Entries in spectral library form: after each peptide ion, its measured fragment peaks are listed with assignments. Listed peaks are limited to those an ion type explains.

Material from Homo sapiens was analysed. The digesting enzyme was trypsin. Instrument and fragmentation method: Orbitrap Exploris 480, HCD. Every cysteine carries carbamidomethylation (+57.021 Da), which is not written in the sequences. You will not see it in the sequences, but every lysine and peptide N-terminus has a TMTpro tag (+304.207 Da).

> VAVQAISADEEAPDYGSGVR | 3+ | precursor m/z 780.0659
136.076 : 61 [imm. Y]
159.076 : 104 [SA internal]
175.119 : 204 [y1]
183.113 : 52 [IS-H2O internal]
185.092 : 40 [PD-CO internal]
187.071 : 56 [AD internal]
200.103 : 43 [QA internal]
201.123 : 53 [IS internal]
213.087 : 148 [PD internal]
217.082 : 59 [DE-CO internal]
228.134 : 56 [VQ internal]
241.082 : 46 [EE-H2O internal]
245.077 : 172 [DE internal]
254.150 : 105 [AIS-H2O internal]
259.092 : 68 [EE internal]
272.161 : 44 [AIS internal]
274.103 : 121 [SAD internal]
305.214 : 62 [intact tag]
316.114 : 35 [ADE internal]
331.209 : 51 [y3]
374.119 : 84 [DEE internal]
376.151 : 40 [PDY internal]
376.288 : 62 [a1]
403.146 : 42 [SADE internal]
404.283 : 310 [b1]
418.241 : 40 [y4]
425.706 : 71 [y8++]
475.262 : 128 [y5]
475.320 : 829 [b2]
546.393 : 63 [a3]
574.388 : 879 [b3]
621.295 : 35 [y6-NH3]
638.325 : 823 [y6]
674.452 : 43 [a4]
702.447 : 736 [b4]
736.324 : 35 [y7-NH3]
745.489 : 56 [a5]
753.352 : 114 [y7]
773.484 : 999 [b5]
833.378 : 58 [y8-NH3]
850.405 : 852 [y8]
886.568 : 209 [b6]
921.442 : 373 [y9]
973.600 : 55 [b7]
1050.485 : 198 [y10]
1161.516 : 48 [y11-H2O]
1179.528 : 152 [y11]
1294.555 : 161 [y12]
1365.590 : 76 [y13]
1452.624 : 152 [y14]
ID confidence: confident

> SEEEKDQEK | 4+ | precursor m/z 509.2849
226.164 : 55 [y1++]
241.082 : 253 [EE-H2O internal]
244.093 : 89 [DQ internal]
259.092 : 37 [EE internal]
281.679 : 76 [y2-H2O++]
305.214 : 968 [intact tag]
345.709 : 51 [y3-H2O++]
364.251 : 51 [a1]
392.246 : 377 [b1]
451.320 : 999 [y1]
493.294 : 126 [a2]
503.279 : 76 [b2-H2O]
521.289 : 642 [b2]
548.337 : 199 [KD internal]
562.352 : 195 [y2-H2O]
580.362 : 526 [y2]
597.336 : 81 [b5-H2O++]
606.342 : 235 [b5++]
622.337 : 131 [a3]
632.321 : 51 [b3-H2O]
650.331 : 644 [b3]
659.369 : 44 [EKD-H2O internal]
663.855 : 154 [b6++]
676.394 : 52 [KDQ internal]
677.377 : 81 [EKD internal]
691.394 : 217 [y3-NH3]
708.421 : 54 [y3]
779.374 : 107 [b4]
806.422 : 39 [y4-NH3]
823.448 : 42 [y4]
ID confidence: confident

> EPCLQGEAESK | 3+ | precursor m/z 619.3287
305.214 : 370 [intact tag]
406.261 : 95 [a1]
434.257 : 999 [b1]
451.320 : 653 [y1]
531.309 : 96 [b2]
538.352 : 587 [y2]
667.394 : 268 [y3]
691.340 : 843 [b3]
738.431 : 218 [y4]
776.428 : 129 [a4]
804.424 : 253 [b4]
924.497 : 102 [y6]
ID confidence: confident

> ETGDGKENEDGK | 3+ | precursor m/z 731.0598
305.215 : 725 [intact tag]
406.261 : 172 [a1]
434.257 : 524 [b1]
451.320 : 246 [y1]
498.253 : 155 [y6++]
508.342 : 999 [y2]
535.303 : 118 [b2]
623.369 : 308 [y3]
707.353 : 791 [b4]
720.383 : 128 [b8++]
742.914 : 171 [y8++]
752.409 : 155 [y4]
842.418 : 140 [b10++]
866.455 : 190 [y5]
977.483 : 221 [y6-H2O]
995.498 : 201 [y6]
ID confidence: confident